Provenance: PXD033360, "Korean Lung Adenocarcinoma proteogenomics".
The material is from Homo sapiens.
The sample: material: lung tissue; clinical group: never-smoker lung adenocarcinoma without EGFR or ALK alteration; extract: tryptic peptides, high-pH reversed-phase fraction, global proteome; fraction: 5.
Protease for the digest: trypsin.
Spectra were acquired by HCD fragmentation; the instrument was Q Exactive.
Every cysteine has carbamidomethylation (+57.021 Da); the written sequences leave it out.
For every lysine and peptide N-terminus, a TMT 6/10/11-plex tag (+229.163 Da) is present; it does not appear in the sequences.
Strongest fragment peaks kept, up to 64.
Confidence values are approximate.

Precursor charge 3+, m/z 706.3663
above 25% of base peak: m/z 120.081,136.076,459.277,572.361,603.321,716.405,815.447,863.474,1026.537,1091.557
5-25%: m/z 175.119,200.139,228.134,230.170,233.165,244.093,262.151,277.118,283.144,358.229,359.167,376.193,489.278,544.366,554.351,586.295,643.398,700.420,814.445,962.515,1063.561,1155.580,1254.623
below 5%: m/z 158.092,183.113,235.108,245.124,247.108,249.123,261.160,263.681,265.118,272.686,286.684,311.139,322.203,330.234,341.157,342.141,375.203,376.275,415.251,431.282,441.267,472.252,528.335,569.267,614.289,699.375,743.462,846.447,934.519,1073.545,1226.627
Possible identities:
1. QTIAGDFEYFLNLNSR	99%
Chemical formula: C93[13C]4H146N23[15N]O29
Intensity explained: 93%
Cleavages seen: 15 of 15
From protein: Cullin-3 (CUL3, Q13618)
Position in protein: 368-383
Organism: Homo sapiens
Neutral mass: 2116.077 Da
Stretches of unproven order: none
Marked peaks: 175.119 y1; 262.151 y2; 376.193 y3; 489.278 y4; 603.321 y5; 716.405 y6; 863.474 y7; 1026.537 y8; 1155.580 y9; 358.229 b1; 459.277 b2; 572.361 b3; 643.398 b4; 700.420 b5; 815.447 b6; 962.515 b7; 1091.557 b8; 1254.623 b9; 158.092 y1-NH3; 245.124 y2-NH3; 359.167 y3-NH3; 472.252 y4-NH3; 586.295 y5-NH3; 699.375 y6-NH3; 846.447 y7-NH3; 441.267 b2-H2O; 554.351 b3-H2O; 1073.545 b8-H2O; 330.234 a1; 431.282 a2; 544.366 a3; 934.519 a7; 1063.561 a8; 1226.627 a9; 200.139 internal-LN-CO; 228.134 internal-LN; 233.165 internal-FL-CO; 244.093 internal-AGD; 249.123 internal-FE-CO; 261.160 internal-FL; 277.118 internal-FE; 283.144 internal-YF-CO; 311.139 internal-YF; 375.203 internal-FLN; 120.081 imm. F; 136.076 imm. Y; 230.170 whole tag